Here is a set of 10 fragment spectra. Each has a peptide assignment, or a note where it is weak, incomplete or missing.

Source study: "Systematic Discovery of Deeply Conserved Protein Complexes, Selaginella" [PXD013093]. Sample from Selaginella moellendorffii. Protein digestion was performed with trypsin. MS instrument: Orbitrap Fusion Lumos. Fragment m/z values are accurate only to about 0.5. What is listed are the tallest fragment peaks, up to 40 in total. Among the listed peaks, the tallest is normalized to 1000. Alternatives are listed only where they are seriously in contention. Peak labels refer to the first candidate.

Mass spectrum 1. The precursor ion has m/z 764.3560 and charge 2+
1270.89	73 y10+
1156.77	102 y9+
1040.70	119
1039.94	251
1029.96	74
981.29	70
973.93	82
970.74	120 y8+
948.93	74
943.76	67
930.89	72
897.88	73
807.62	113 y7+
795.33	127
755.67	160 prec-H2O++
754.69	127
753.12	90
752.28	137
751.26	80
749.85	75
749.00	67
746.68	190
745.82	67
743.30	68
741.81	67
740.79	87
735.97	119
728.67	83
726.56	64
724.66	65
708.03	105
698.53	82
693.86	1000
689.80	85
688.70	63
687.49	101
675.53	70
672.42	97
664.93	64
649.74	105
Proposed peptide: AWNWYFDVVGDR
Assignment confidence: medium, 75%
Competing matches: other, very low, 25%

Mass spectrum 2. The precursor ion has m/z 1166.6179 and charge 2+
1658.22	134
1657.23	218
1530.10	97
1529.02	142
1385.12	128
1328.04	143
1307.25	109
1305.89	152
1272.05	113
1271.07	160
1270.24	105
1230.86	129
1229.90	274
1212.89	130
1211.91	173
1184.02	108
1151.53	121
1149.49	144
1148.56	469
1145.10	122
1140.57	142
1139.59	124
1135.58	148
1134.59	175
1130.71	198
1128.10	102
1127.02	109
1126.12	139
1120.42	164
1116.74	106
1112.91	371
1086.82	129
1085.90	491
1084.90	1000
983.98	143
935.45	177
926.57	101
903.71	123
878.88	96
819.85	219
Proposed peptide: unassigned

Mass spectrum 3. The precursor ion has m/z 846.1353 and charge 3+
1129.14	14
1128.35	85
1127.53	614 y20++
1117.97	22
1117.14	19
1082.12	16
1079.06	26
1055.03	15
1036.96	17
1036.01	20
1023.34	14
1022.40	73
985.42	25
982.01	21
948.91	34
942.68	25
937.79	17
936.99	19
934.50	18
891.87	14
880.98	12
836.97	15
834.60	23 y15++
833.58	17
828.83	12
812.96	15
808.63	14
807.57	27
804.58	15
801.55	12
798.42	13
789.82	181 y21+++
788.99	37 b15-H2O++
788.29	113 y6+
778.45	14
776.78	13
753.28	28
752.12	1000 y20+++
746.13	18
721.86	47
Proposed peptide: VAIPIFNNITVLDAIGPYEALHR
Assignment confidence: medium, 70%
Competing matches: other, very low, 30%

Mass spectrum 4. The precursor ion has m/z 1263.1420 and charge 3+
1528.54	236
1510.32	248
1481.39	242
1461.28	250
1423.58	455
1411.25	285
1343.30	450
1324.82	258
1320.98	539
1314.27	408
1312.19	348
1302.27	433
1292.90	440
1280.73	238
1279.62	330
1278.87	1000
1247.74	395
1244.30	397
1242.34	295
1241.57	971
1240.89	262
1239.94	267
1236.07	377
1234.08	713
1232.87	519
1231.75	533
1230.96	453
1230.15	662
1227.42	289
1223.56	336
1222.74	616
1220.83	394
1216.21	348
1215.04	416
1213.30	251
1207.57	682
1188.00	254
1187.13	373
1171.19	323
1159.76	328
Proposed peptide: not identified

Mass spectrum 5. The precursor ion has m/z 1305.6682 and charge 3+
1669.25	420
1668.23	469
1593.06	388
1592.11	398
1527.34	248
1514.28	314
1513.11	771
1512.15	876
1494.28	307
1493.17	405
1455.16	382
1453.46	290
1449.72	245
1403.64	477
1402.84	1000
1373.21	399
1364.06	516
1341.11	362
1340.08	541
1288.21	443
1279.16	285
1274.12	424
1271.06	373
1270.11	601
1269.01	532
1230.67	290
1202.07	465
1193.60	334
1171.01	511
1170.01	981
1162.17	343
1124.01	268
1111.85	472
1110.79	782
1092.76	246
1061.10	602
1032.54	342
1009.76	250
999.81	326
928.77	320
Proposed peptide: not identified

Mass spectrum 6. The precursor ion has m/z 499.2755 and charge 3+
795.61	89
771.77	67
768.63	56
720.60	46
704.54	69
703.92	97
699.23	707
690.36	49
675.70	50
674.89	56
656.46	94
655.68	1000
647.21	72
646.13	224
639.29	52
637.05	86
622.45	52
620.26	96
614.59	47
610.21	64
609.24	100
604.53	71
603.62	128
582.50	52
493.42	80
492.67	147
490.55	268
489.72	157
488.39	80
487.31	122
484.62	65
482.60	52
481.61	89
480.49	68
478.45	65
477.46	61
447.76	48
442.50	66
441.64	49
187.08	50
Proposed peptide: unassigned

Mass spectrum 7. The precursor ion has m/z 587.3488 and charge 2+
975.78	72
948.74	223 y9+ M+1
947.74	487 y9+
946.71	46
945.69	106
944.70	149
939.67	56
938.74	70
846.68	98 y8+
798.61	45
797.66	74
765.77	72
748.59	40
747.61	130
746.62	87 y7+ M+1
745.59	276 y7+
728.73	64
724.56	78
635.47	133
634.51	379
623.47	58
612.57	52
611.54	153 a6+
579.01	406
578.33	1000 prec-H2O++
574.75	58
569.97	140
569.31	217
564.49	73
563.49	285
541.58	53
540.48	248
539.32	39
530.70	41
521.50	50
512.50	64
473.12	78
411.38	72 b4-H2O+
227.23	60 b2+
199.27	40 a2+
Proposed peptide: ILTTPLSFPGK
Assignment confidence: low, 45%
Competing matches: other, low, 55%

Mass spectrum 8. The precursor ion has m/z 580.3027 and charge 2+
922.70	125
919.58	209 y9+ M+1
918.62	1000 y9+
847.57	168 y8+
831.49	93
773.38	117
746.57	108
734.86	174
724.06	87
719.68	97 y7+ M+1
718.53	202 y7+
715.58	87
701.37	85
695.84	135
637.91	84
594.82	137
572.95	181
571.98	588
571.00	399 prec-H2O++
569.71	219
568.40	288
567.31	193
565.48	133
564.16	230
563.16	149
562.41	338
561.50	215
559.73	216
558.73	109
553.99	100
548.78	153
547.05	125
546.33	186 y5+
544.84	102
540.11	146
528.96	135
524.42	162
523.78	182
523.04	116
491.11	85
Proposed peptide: IKAEGDDNGLK
Assignment confidence: medium, 75%
Competing matches: other, very low, 25%

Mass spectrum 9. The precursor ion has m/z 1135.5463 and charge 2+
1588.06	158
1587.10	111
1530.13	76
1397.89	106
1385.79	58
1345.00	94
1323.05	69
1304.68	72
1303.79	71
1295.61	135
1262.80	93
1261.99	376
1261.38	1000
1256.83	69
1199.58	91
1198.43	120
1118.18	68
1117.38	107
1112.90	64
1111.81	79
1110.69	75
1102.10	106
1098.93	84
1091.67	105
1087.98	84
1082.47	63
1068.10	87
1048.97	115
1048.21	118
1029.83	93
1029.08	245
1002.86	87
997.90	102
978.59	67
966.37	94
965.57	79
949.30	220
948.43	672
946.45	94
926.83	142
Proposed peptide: no confident match

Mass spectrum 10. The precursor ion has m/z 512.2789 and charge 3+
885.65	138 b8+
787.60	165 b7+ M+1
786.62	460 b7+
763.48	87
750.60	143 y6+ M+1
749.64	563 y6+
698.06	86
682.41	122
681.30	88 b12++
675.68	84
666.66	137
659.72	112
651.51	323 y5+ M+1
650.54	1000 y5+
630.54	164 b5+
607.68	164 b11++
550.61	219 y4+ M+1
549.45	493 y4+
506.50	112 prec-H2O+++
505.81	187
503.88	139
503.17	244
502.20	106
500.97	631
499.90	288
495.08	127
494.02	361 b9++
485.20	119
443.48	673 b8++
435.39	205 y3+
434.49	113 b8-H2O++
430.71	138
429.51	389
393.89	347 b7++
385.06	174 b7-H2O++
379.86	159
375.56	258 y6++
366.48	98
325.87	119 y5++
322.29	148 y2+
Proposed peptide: KKDEEGVVTNLFR
Assignment confidence: fairly high, 90%
Competing matches: -
Mass error: -0.2 ppm